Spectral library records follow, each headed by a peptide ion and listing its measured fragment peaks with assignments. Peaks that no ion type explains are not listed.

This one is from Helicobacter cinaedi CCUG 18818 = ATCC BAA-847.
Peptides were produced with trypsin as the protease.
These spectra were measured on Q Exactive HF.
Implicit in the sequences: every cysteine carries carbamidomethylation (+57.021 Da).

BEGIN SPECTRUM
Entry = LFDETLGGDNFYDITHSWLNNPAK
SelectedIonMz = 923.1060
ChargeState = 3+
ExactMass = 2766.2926
#M/Z I(rel) label
120.08 85 imm(F)
129.10 14 y1-18
130.09 8 y1-17
136.08 7 imm(Y)
147.11 18 y1
187.14 16 int(TL-28)
197.13 8 int(TL-18)
215.14 12 int(TL)
218.15 8 y2
230.08 8 int(DN)
233.16 100 a2
235.11 8 int(FD-28)
245.08 35 int(DE)
261.16 33 b2
263.10 24 int(FD)
315.20 76 y3
328.11 39 int(DET-18)
344.12 7 int(GGDN)
346.12 37 int(DET)
376.19 44 b3
392.14 15 int(FDE)
412.22 7 y4-17
429.25 21 y4
477.24 7 a4
505.23 9 b4
526.26 7 y5-17
578.28 8 a5
588.27 16 b5-18
606.28 10 b5
656.38 21 y6
779.88 10 y13(2+)
842.45 22 y7
853.42 16 y14(2+)
910.44 14 y15(2+)
929.48 43 y8
996.47 14 y17(2+)
1016.47 15 y18-17(2+)
1024.98 49 y18(2+)
1066.54 37 y9
1081.52 21 y19(2+)
1132.05 9 y20(2+)
1132.56 17 y20(2+) 13C
1167.59 47 y10
1245.57 7 y22-17(2+)
1280.68 18 y11
1395.70 26 y12
1558.76 20 y13
END SPECTRUM
Confidence: 99%

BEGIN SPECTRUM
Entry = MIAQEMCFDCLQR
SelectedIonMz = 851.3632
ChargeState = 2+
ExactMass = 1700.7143
#M/Z I(rel) label
101.07 5 imm(Q)
104.05 9 imm(M)
120.08 7 imm(F)
133.04 12 imm(C(cam))
175.12 19 y1
200.10 22 int(AQ)
217.14 100 a2
245.13 42 b2
286.15 5 y2-17
303.18 13 y2
313.19 4 int(IAQ)
316.17 12 b3
329.15 20 int(AQE)
389.15 6 int(QEM)
416.27 8 y3
423.14 6 int(CFD)
444.23 4 b4
573.27 6 b5
576.29 47 y4
674.29 3 y5-17
684.78 10 y10-18(2+)
691.32 24 y5
838.39 39 y6
998.42 62 y7
1129.46 68 y8
1240.50 9 y9-18
1258.50 52 y9
1369.53 9 y10-17
1386.55 18 y10
1457.60 39 y11
END SPECTRUM
Confidence: 99%

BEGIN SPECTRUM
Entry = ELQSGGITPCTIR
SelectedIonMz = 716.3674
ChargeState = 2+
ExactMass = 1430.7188
#M/Z I(rel) label
101.07 23 imm(Q)
175.12 14 y1
188.10 2 int(QS-28)
198.09 7 int(QS-18)
215.14 36 a2
216.10 8 int(QS)
225.12 19 b2-18
242.15 8 int(LQ)
243.13 7 b2
288.20 4 y2
329.18 2 int(LQS)
353.18 23 b3-18
371.19 5 b3
374.19 3 y6(2+)
389.25 4 y3
440.21 5 b4-18
497.24 3 b5-18
549.28 3 y4
554.26 8 b6-18
572.27 2 b6
586.30 24 y11-18(2+)
629.31 10 y5-17
646.33 75 y5
730.36 3 y6-17
747.38 65 y6
860.47 17 y7
917.49 38 y8
974.51 60 y9
1043.54 4 y10-18
1061.54 100 y10
1171.59 3 y11-18
1172.58 10 y11-17
1189.60 14 y11
END SPECTRUM
Confidence: 99%

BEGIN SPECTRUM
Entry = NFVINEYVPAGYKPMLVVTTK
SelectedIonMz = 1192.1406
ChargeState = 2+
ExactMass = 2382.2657
#M/Z I(rel) label
120.08 4 imm(F)
129.10 7 y1-18
136.08 4 imm(Y)
147.11 5 y1
228.13 5 int(IN)
234.12 29 a2
244.09 11 int(NE)
248.16 9 y2
262.12 54 b2
327.20 5 int(VIN)
333.19 6 a3
342.18 7 int(PML)
343.18 5 b3-18
344.16 6 b3-17
349.21 16 y3
357.18 12 int(INE)
361.19 100 b3
389.18 11 int(PAGY)
407.16 21 int(NEY)
441.25 10 int(PMLV)
448.28 14 y4
456.25 7 int(VINE)
474.27 13 b4
506.22 9 int(NEYV)
517.28 17 int(PAGYK)
520.24 7 int(INEY)
540.32 6 int(PMLVV)
547.35 6 y5
571.29 6 b5-17
700.33 14 b6-17
702.90 9 y13(2+)
717.36 21 b6
863.39 11 b7-17
870.51 4 y8-18
880.42 10 b7
888.52 49 y8
962.46 6 b8-17
979.49 5 b8
1016.62 8 y9
1179.67 4 y10
1236.70 9 y11
1386.77 6 y13-18
1404.79 94 y13
1503.86 13 y14
1666.92 8 y15
1910.02 5 y17
END SPECTRUM
Confidence: 99%

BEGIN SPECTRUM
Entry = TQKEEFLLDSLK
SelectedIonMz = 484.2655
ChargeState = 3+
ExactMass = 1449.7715
#M/Z I(rel) label
120.08 100 imm(F)
129.10 92 y1-18
130.09 35 y1-17
147.11 58 y1
212.10 10 b2-18
260.20 19 y2
347.23 21 y3
462.25 30 y4
575.34 37 y5
666.36 24 y11-18(2+)
688.42 15 y6
763.36 12 b6
END SPECTRUM
Confidence: 99%

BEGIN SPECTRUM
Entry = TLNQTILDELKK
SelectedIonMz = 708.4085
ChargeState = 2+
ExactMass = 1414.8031
#M/Z I(rel) label
101.07 8 imm(Q)
129.10 62 y1-18
130.09 18 y1-17
147.11 37 y1
187.14 100 a2
197.13 23 b2-18
215.14 45 b2
275.21 12 y2
329.18 8 b3
358.16 10 int(LDE)
388.29 9 y3
471.24 9 int(ILDE)
601.35 7 y10(2+)
632.36 17 y5
745.45 33 y6
858.53 28 y7
959.58 42 y8
1070.62 11 y9-17
1087.64 8 y9
1184.65 9 y10-17
1201.68 33 y10
END SPECTRUM
Confidence: 99%